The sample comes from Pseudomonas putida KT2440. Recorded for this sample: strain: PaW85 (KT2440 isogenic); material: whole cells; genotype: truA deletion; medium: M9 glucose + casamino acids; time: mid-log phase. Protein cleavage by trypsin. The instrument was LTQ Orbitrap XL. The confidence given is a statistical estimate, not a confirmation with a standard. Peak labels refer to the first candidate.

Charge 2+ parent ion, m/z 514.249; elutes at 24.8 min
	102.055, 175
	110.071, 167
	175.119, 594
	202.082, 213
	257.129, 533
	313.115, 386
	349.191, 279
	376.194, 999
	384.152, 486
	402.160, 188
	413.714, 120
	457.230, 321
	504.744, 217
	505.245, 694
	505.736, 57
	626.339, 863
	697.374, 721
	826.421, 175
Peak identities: E immonium (102.055) | H immonium (110.071) | y1 (175.119) | b3 (202.082) | b4-H2O (313.115) | y6(2+) (349.191) | y3 (376.194) | b5-H2O (384.152) | b5 (402.160) | y7(2+) (413.714) | y8(2+) (457.230) | precursor-H2O(2+) (505.245) | precursor-NH3(2+) (505.736) | y5 (626.339) | y6 (697.374) | y7 (826.421)
Peptide candidates:
* GGSEAIHSNR (prob. 99%)
PTMs: none | Monoisotopic mass: 1026.4843 Da | Backbone bonds with an ion: 6 of 9 | Protein match: Gamma-glutamyl phosphate reductase (proA, Q88DL4) | Precursor neutral mass: 1026.483 Da | Stretches of unproven order: I6-H7, S8-N9